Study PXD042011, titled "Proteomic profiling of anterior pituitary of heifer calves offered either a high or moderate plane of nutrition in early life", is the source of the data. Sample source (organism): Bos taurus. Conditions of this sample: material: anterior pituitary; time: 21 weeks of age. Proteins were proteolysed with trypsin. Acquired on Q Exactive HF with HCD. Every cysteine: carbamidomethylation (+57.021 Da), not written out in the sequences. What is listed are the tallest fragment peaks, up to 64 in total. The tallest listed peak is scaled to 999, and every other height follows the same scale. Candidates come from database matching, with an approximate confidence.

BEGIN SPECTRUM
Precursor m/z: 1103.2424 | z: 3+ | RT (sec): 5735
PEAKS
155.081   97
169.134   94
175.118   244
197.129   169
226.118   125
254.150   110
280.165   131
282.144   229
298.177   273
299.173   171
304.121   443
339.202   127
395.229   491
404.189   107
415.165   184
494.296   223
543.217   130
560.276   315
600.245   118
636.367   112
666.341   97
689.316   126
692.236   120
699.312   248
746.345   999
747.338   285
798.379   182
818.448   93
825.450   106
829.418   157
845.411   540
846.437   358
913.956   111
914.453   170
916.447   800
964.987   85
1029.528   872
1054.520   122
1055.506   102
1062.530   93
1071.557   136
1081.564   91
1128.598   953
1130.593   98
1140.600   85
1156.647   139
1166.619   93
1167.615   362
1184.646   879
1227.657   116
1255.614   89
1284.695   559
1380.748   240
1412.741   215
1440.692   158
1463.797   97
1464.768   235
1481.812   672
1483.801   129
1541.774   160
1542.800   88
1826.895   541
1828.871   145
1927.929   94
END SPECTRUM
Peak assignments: 175.118 = y1 +R, 404.189 = y3 +ND, 560.276 = y5 +GV, 689.316 = y6 +E, 746.345 = y7 +G, 845.411 = y8 +V, 916.447 = y9 +A, 1029.528 = y10 +I, 1128.598 = y11 +V, 1227.657 = y12 +V, 1284.695 = y13 +G, 1412.741 = y15 +GA, 1541.774 = y16 +E, 1826.895 = y19 +PGM, 913.956 = y19^2, 1927.929 = y20 +T, 1062.530 = y22^2 +PV, 299.173 = b3 +QGL, 846.437 = b7, 1071.557 = b9 +PQ, 1184.646 = b10 +L, 1380.748 = b12 +PV, 1481.812 = b13 +T, 818.448 = b15^2 +PG, 282.144 = b3-NH3, 829.418 = b7-NH3, 1054.520 = b9-NH3, 1166.619 = b10-H2O, 1167.615 = b10-NH3, 1463.797 = b13-H2O, 1464.768 = b13-NH3, 1081.564 = b21-H2O^2, 1156.647 = a10, 155.081 = internal PG, 169.134 = internal PV-CO, 197.129 = internal PV, 226.118 = internal PQ, 280.165 = internal PVT-H2O, 298.177 = internal PVT, 339.202 = internal LPQ, 395.229 = internal PVTP, 415.165 = internal PGME, 636.367 = internal PQLPVT, 914.453 = y19^2 iso1
First choice: QGLYDRLPQLPVTPGMEGAGVVIAVGEGVNDR
Estimated confidence: 99%
Explained intensity: 81%; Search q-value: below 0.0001; Protein: Synaptic vesicle membrane protein VAT-1 homolog (VAT1, F1MUP9); Order not shown by the fragments: Q1-L3, Y4-L7, P8-Q9, P11-V12, P14-G15, G18-A19, G28-V29, N30-D31